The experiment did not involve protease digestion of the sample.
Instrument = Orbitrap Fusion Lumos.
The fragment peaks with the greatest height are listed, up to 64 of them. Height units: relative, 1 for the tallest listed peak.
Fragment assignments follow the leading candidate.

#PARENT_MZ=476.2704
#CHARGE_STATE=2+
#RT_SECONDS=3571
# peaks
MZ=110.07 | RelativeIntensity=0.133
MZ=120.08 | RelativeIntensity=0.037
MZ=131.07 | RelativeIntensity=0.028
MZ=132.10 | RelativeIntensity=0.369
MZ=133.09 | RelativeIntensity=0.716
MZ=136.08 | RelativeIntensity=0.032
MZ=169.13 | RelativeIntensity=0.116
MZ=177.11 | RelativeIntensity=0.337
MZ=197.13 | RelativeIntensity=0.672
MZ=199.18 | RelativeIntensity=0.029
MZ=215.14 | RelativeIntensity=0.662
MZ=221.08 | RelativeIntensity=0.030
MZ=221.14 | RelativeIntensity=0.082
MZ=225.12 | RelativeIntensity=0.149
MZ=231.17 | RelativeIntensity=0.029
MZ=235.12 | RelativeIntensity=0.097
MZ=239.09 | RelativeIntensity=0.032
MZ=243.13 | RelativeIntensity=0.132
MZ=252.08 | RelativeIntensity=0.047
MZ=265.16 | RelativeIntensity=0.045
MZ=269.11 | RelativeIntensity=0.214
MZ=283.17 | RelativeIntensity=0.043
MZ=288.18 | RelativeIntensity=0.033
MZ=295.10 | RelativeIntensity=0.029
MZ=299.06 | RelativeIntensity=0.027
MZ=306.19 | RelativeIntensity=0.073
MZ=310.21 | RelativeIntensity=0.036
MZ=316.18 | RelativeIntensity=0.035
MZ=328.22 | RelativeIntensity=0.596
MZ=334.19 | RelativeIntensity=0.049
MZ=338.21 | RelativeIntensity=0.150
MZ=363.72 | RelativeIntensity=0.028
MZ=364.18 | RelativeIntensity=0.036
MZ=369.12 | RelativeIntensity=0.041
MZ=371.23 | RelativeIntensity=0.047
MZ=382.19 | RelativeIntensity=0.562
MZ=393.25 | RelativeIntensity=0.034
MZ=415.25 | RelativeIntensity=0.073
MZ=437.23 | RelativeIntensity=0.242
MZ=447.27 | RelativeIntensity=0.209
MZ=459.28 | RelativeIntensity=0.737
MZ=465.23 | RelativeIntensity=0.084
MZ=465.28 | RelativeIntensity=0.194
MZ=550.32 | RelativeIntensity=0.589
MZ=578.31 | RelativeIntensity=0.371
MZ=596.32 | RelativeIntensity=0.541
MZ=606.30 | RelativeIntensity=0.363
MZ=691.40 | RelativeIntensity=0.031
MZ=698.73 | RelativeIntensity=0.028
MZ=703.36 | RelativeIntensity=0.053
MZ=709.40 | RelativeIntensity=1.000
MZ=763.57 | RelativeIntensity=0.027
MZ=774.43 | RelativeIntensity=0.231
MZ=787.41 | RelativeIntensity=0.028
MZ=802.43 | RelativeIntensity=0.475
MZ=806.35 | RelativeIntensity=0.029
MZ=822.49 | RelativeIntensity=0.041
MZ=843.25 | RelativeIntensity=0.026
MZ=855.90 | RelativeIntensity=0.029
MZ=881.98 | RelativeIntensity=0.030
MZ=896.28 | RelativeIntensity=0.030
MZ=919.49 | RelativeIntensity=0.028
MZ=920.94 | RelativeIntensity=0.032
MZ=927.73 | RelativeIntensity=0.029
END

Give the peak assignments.
132.10 is y1, 231.17 is y2, 328.22 is y3, 465.28 is y4, 596.32 is y5, 709.40 is y6, 822.49 is y7, 243.13 is b2, 310.21 is y3-H2O, 447.27 is y4-H2O, 225.12 is b2-H2O, 338.21 is b3-H2O, 606.30 is b5-H2O, 703.36 is b6-H2O, 802.43 is b7-H2O, 215.14 is a2, 169.13 is int PV-CO, 197.13 is int PV, 235.12 is int HP, 269.11 is int MH, 334.19 is int HPV, 382.19 is int LMH, 465.23 is int MHPV, 110.07 is immonium H

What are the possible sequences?
ELLMHPVL, 99%